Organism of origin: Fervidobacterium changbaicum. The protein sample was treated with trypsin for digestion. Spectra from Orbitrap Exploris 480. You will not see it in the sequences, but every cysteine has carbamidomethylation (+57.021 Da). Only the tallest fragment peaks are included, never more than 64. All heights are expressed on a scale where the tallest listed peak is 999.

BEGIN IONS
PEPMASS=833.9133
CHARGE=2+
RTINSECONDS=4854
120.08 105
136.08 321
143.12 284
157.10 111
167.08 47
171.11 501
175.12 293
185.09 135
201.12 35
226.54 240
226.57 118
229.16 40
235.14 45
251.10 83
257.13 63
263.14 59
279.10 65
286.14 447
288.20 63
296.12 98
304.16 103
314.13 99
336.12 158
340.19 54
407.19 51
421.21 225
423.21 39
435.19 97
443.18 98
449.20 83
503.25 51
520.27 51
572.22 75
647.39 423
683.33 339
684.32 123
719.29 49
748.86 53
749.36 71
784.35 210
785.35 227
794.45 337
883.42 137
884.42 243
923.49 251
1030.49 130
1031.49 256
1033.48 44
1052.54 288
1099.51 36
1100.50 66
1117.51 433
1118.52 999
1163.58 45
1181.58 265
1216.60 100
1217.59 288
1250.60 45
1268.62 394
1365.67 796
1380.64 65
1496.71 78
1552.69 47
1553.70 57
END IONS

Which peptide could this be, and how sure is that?
AVMPSEEEFPYVIR
Chance of being right: 99%

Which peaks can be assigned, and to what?
mz,ion
175.12,y1
288.20,y2
647.39,y5
794.45,y6
923.49,y7
1052.54,y8
1181.58,y9
1268.62,y10
1365.67,y11
683.33,y11^2
1496.71,y12
748.86,y12^2
171.11,b2
1163.58,y9-H2O
1250.60,y10-H2O
143.12,a2
157.10,int. PS-CO
167.08,int. PS-H2O
185.09,int. PS
235.14,int. YV-CO
263.14,int. YV
296.12,int. PSE-H2O
314.13,int. PSE
443.18,int. PSEE
572.22,int. PSEEE
719.29,int. PSEEEF
120.08,imm(F)
136.08,imm(Y)
749.36,y12^2 13C
Likely also present: IGDYVSFVTSYEER (2+, m/z 832.89): b3 286.14, y2 304.16, b4 449.20, y6 784.35, y7 883.42, y8 1030.49, y9 1117.51